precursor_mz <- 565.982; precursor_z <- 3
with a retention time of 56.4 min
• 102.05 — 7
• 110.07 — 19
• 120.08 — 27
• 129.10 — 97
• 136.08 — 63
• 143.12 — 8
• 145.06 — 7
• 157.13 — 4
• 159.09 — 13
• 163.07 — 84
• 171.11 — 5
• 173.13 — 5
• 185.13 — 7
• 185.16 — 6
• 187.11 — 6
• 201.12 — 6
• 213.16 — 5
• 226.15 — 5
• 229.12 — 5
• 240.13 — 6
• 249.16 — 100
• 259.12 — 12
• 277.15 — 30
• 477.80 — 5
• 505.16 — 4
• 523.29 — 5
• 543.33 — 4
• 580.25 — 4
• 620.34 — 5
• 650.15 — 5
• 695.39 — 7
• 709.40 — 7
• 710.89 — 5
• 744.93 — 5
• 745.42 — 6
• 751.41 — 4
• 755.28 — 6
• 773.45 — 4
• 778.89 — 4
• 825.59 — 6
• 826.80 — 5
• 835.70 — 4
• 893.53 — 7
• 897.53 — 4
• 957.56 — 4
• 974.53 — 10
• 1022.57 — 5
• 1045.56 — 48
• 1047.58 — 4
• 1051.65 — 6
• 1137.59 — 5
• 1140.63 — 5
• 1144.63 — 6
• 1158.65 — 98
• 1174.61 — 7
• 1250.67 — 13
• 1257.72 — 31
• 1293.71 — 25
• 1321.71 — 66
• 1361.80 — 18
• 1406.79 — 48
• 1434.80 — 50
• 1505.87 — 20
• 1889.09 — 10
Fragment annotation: y2 +SG at 163.07, b2 +YI at 277.15, b8 at 893.53, b9 +E at 1022.57, b10 +D at 1137.59, b11 +L at 1250.67, b12 +A at 1321.71, b13 +L at 1434.80, y2-18 at 145.06, a2 at 249.16, a12 at 1293.71, a13 at 1406.79, int. IG-28 at 143.12, int. LA-28 at 157.13, int. IG at 171.11, int. LA at 185.13, int. LV-28 at 185.16, int. VS at 187.11, int. VE-28 at 201.12, int. LV at 213.16, int. VE at 229.12, immonium E at 102.05, immonium F at 120.08, immonium Y at 136.08
Peptide candidates:
- YIGGFKKVEDLALVSG, probability 99%
Formula: C79H126N18O23
Theoretical neutral mass: 1694.9243 Da
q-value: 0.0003
Protein: Endonuclease/exonuclease/phosphatase family domain-containing protein 1 (EEPD1, Q3MHJ7)
Organism: Bos taurus
Precursor neutral mass: 1694.924 Da
Order not fixed by the main ion series: Y1-I2, G3-V8, S15-G16

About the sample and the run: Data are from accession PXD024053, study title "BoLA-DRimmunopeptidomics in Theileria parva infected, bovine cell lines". Sample: Bos taurus. No digest: the peptides were measured without adding a protease.